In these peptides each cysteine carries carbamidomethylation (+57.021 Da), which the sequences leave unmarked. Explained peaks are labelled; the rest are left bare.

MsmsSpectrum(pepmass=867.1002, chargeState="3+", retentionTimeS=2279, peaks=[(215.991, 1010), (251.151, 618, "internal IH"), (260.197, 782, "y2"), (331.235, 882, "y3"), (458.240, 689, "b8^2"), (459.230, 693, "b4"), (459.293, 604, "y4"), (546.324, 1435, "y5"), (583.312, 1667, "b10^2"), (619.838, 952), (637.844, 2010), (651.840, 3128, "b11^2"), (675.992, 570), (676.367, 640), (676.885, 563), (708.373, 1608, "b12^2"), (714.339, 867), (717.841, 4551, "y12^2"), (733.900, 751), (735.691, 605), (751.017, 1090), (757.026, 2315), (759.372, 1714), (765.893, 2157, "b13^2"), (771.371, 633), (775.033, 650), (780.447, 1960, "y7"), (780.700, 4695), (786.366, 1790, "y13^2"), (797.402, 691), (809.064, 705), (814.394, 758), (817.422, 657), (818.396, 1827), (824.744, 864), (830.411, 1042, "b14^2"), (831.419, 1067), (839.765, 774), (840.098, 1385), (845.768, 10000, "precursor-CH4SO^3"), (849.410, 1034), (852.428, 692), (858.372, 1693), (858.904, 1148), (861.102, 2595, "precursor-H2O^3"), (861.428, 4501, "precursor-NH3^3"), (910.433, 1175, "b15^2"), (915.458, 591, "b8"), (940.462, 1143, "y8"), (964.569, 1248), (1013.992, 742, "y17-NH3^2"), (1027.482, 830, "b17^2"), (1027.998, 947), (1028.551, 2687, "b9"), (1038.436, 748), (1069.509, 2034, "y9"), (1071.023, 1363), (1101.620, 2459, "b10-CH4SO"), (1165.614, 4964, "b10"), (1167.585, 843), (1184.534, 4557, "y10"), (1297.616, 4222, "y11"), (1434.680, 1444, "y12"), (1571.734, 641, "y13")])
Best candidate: TSNRPLM[Oxidation]VIHHLDECPHSQALK (0.99)
Monoisotopic mass: 2598.2795 Da
Mass error: -0.3 ppm
Source protein: Anterior gradient protein 2 homolog (Agr2, O88312)

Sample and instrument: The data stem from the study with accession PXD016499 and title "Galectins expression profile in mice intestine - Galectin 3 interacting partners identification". Taxonomy: Mus musculus. Sample conditions: strain: C57BL/6; material: jejunum enterocytes. Protease used: trypsin. These are HCD spectra.